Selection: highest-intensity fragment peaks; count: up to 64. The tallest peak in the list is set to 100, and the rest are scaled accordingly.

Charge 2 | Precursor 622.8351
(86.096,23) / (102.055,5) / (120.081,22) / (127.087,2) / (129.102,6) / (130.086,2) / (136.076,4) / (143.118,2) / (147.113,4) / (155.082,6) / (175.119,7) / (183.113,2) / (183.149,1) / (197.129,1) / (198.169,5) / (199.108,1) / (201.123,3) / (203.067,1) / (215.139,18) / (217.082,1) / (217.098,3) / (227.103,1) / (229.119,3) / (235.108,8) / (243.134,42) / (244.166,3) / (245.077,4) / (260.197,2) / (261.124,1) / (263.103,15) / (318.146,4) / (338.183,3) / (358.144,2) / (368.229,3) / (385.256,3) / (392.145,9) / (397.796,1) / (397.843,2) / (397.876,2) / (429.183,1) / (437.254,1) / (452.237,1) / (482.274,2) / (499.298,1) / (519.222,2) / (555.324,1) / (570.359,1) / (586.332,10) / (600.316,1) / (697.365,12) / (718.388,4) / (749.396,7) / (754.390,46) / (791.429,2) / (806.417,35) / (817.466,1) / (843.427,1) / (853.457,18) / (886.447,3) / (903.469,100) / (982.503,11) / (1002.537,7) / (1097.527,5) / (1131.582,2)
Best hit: LEVPGYSNPIR
How sure: 99%
Alternative assignments: nothing close
Elemental formula: C56H89N15O17 | Theoretical neutral mass: 1243.6561 Da | Precursor error: -0.4 ppm | Share of listed intensity explained: 58% | Neutral mass: 1243.656 Da | Order not fixed by the main ion series: P9-I10
Peaks accounted for: {"175.119": "y_1", "385.256": "y_3", "499.298": "y_4", "586.332": "y_5", "749.396": "y_6", "806.417": "y_7", "903.469": "y_8", "452.237": "y_8 2+", "1002.537": "y_9", "1131.582": "y_10", "243.134": "b_2", "368.229": "y_3-NH3", "482.274": "y_4-NH3", "886.447": "y_8-NH3", "215.139": "a_2", "127.087": "int. PG-CO", "155.082": "int. PG", "197.129": "int. VP", "201.123": "int. EV-CO", "229.119": "int. EV", "318.146": "int. PGY", "519.222": "int. PGYSN", "86.096": "Imm-L/I", "102.055": "Imm-E", "136.076": "Imm-Y"}
Looks chimeric with: FDEVGPYVYR, charge 2, m/z 622.80; its peaks: b_2 263.103, y_2 338.183, b_3 392.145, y_3 437.254, y_4 600.316, y_5 697.365, y_6 754.390, y_7 853.457, y_8 982.503, y_9 1097.527

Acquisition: Organism(s): Schistosoma mansoni. Adult worms perfused from mice at 45 days, fixed in RNAlater, microdissected; sonicated, RapiGest denaturation, reduction/alkylation, trypsin digestion; nano-LC-MS/MS DDA on Q Exactive HF, Orbitrap Fusion (CID/HCD) or Q Exactive (geLC). Sample details: material: esophageal fragment; time: adult, 45 days after mouse infection. Protein cleavage by trypsin.